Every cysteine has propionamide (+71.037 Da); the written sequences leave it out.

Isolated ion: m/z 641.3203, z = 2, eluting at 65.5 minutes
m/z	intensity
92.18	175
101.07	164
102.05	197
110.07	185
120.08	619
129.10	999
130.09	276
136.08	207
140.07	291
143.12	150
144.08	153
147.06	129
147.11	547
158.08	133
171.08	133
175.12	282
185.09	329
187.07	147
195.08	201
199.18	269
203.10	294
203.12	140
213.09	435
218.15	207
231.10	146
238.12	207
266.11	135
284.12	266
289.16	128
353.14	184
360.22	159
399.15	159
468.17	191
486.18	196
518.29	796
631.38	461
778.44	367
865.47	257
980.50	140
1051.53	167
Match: ETADSFLGTNVK (99%)
PTMs: none; Formula: C55H88N14O21; Precursor mass error: +0.9 ppm; Matched intensity: 62%; Bond coverage: 8 of 11; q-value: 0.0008; Taxon: Acyrthosiphon pisum; Order taken from the database: E1-T2, G8-T9, N10-V11
Explained peaks: 102.05 = a(1) | 120.08 = imm. F | 129.10 = y(1)-H2O | 130.09 = y(1)-NH3 | 147.11 = y(1) | 187.07 = int AD | 203.10 = a(2) | 213.09 = b(2)-H2O | 231.10 = b(2) | 284.12 = b(3)-H2O | 360.22 = y(3) | 399.15 = b(4)-H2O | 486.18 = b(5)-H2O | 518.29 = y(5) | 631.38 = y(6) | 778.44 = y(7) | 865.47 = y(8) | 980.50 = y(9) | 1051.53 = y(10)

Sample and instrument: Sample from Acyrthosiphon pisum. Hemolymph from 150 adults pooled, centrifuged; supernatant separated by 2D electrophoresis, silver stained; spots excised, reduced, alkylated, trypsin digested; nanoLC C18 (PepMap) Q Exactive, Top10 HCD data-dependent acquisition. Conditions of this sample: strain: LL01; material: hemolymph; extract: hemolymph supernatant, 2D gel spot, trypsin digest; fraction: 2D gel spot 7. The protease used was trypsin. Run on Q Exactive.